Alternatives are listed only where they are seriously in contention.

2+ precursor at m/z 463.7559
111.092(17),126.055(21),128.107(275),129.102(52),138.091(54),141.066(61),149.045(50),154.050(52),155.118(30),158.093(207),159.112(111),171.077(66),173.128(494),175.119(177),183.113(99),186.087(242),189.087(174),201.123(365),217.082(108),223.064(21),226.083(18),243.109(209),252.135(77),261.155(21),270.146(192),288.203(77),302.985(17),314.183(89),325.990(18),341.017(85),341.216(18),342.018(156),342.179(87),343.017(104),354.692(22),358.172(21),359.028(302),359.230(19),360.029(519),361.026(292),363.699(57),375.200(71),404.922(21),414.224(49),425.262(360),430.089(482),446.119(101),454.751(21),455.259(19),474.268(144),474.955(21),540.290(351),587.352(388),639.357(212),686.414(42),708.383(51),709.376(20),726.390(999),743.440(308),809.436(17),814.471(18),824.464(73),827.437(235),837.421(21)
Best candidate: VTSVDHLR, high, 99%
PTMs: none
Chemical formula: C39H67N13O13
Calculated mass: 925.4981 Da
Precursor error: -1.0 ppm
Backbone bonds with an ion: 7 of 7
Taxon: Homo sapiens
Precursor neutral mass: 925.497 Da
Order not shown by the fragments: none
Marked peaks: y1-NH3 (158.093), int(TS-H2O) (171.077), a2 (173.128), y1 (175.119), b2-H2O (183.113), int(TS) (189.087), b2 (201.123), b3-H2O (270.146), y2 (288.203), y6-H2O++ (354.692), y6++ (363.699), y7++ (414.224), y3 (425.262), p-H2O++ (454.751), y4 (540.290), y5 (639.357), y6-H2O (708.383), y6 (726.390), y7 (827.437)

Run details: Sampled organism(s): Homo sapiens. Peptide fragmentation: HCD.